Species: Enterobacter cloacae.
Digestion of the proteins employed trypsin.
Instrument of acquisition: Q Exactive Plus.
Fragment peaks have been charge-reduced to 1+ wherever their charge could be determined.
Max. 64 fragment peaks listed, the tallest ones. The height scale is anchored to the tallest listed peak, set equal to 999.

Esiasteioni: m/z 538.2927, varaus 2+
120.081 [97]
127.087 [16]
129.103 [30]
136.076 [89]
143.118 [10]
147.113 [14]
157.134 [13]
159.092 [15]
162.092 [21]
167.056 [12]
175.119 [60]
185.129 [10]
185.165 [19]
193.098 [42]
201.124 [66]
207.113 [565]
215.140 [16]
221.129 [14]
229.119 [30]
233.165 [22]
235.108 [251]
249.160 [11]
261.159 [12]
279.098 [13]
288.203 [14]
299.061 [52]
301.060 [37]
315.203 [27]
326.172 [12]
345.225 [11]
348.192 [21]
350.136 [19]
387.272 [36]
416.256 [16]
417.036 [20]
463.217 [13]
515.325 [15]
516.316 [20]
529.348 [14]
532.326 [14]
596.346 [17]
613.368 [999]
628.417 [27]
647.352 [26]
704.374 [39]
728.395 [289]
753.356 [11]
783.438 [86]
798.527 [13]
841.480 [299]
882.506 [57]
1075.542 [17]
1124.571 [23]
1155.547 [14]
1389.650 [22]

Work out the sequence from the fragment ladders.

With m/z 538.2927 and charge 2+, the precursor has a neutral mass of 1074.571 Da.

y series, C-terminal end first, starting from the mass of water plus a proton (19.018):
y1 175.119: +156.101 = R
y2 288.203: +113.084 = L/I
y3 387.272: +99.069 = V
y4 516.316: +129.044 = E
y5 613.368: +97.052 = P
y6 728.395: +115.027 = D
y7 841.480: +113.085 = L/I
From the end of the y ladder to the whole peptide (MH+): 234.10 = a gap that fits A + Y, or F + S, or H + P (order open)

With a proton (1.007) as the starting point, the b ladder from the N-terminus reads:
b2 235.108: +234.101 = a gap that fits A + Y, or F + S, or H + P (order open)
b3 348.192: +113.084 = L/I
b4 463.217: +115.025 = D

Partial sequence: [gap 234.101]LDPEVLR. L stands for leucine or isoleucine, which have the same mass.

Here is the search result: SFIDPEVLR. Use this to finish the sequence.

SF accounts for the 234.101 gap (calc. 234.100).
Peptide mass: 1074.571 Da (calculated).

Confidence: 99%
Fragment matches: immonium F 120.08, y1+ 175.12, internal ID-CO 201.12, a2+ 207.11, internal ID 229.12, internal FI-CO 233.17, b2+ 235.11, internal FI 261.16, y2+ 288.20, internal IDP 326.17, b3+ 348.19, y3+ 387.27, b4+ 463.22, y4+ 516.32, y5-NH3+ 596.35, y5+ 613.37, y6+ 728.40, y7+ 841.48